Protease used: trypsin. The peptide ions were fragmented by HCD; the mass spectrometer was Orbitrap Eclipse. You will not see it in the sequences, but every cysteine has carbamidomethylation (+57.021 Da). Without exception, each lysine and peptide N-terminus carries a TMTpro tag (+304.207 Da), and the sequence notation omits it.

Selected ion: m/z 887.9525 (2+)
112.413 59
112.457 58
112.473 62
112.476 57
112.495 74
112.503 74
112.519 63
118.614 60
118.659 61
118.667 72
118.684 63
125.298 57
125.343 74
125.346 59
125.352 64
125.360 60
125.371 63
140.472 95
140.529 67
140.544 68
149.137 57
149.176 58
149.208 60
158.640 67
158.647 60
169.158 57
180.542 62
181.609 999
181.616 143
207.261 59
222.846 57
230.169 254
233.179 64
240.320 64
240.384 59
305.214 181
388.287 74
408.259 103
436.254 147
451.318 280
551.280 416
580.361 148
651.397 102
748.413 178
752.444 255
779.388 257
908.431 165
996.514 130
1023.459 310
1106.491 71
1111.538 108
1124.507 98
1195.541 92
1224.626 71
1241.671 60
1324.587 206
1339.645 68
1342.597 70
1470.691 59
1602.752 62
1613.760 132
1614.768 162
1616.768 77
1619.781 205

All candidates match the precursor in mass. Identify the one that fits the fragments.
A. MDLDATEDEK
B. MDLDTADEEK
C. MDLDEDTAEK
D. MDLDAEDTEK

Candidate C: MDLDEDTAEK.

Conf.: very strong
Fragment ions:
| m/z | ion |
|---|---|
| 305.214 | cleaved tag |
| 408.259 | a1 |
| 436.254 | b1 |
| 451.318 | y1 |
| 551.280 | b2 |
| 580.361 | y2 |
| 651.397 | y3 |
| 752.444 | y4 |
| 779.388 | b4 |
| 908.431 | b5 |
| 996.514 | y6 |
| 1023.459 | b6 |
| 1106.491 | b7-H2O |
| 1111.538 | y7 |
| 1124.507 | b7 |
| 1195.541 | b8 |
| 1224.626 | y8 |
| 1324.587 | b9 |
| 1339.645 | y9 |